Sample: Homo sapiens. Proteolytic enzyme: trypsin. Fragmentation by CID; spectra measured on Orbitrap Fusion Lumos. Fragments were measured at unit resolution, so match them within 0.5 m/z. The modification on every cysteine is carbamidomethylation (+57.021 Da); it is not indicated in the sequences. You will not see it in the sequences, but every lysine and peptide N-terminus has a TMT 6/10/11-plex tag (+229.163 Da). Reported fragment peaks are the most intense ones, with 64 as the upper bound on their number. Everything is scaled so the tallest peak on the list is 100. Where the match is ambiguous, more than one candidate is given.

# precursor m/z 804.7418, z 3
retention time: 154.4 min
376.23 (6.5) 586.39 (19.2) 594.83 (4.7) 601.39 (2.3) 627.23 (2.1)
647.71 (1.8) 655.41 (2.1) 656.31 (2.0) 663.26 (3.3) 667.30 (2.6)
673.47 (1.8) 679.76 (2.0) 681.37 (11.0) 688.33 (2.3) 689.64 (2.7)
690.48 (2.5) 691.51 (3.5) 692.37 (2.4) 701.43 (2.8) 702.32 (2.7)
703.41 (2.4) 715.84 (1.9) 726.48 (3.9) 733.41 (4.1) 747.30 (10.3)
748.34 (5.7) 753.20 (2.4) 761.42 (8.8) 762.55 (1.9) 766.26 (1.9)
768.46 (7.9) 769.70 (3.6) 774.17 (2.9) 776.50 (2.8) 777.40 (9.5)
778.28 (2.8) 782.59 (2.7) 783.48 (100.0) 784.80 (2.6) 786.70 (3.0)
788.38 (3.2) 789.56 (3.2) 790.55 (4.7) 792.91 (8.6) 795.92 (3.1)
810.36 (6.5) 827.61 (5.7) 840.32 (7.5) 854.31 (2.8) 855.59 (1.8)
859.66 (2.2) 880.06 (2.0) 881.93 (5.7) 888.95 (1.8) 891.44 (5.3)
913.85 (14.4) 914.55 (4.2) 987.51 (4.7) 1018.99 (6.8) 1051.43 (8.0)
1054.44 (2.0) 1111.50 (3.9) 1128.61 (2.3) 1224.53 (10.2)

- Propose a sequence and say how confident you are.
  CCLFPFGLHCTGM(ox)PIK (99%)

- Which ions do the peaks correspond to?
  y1 376.23
y3 586.39
y8^2 594.83
b3 663.26
b9^2 681.37
y4 733.41
b10^2 761.42
y5 790.55
y12-H2O^2 792.91
b4 810.36
b12^2 840.32
y6 891.44
b13^2 913.85
b15^2 1018.99
y7 1051.43
b6 1054.44
b7 1111.50
b8 1224.53

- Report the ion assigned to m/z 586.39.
  The ion y3 gives the peak at m/z 586.39; it corresponds to the last 3 residues (PIK), charge 1+.

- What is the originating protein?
  Leucine--tRNA ligase, cytoplasmic (LARS1, Q9P2J5), residues 83 to 98.